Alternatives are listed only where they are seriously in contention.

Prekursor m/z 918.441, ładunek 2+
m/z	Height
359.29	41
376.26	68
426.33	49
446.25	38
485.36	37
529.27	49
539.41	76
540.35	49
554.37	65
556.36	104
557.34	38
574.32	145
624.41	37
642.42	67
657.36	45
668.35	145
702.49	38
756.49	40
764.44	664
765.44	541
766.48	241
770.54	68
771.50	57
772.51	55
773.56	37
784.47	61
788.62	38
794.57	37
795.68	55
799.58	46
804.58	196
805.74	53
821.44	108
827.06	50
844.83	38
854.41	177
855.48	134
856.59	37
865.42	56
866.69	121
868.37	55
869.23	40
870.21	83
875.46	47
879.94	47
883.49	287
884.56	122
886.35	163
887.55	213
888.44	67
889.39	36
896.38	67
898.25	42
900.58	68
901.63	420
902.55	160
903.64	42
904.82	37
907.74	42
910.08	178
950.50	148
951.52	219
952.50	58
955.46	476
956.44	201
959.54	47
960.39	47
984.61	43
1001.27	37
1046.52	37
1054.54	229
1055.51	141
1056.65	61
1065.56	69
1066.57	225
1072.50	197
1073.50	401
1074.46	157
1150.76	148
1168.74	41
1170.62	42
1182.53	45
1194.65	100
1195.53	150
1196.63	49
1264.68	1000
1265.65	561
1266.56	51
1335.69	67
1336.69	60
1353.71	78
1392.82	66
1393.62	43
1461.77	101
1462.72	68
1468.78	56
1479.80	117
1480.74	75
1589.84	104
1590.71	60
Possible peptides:
* ALIADSAEDWPQYQTK (0.90)
PTMs: none; Share of listed intensity explained: 23%; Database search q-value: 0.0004; Precursor neutral mass: 1834.867 Da; Residues the ladder does not order: A1-S6, P11-Q12, Q14-K16
Matched peaks:
376.26  y3
539.41  y4
764.44  y6
950.50  y7
1065.56  y8
1194.65  y9
1265.65  y10
642.42  b7
886.35  b9
1072.50  b10
359.29  y3-NH3
1335.69  y11-NH3
868.37  b9-H2O
1054.54  b10-H2O
1055.51  b10-H2O M+1
1266.56  y10 M+1
1336.69  y11-NH3 M+1

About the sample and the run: This sample is of Magallana gigas origin. Conditions of this sample: material: gill mitochondria; extract: phosphoprotein-enriched mitochondrial proteins. Peptides were generated by digestion with trypsin. MS2 resolution: low (0.5 m/z tolerance).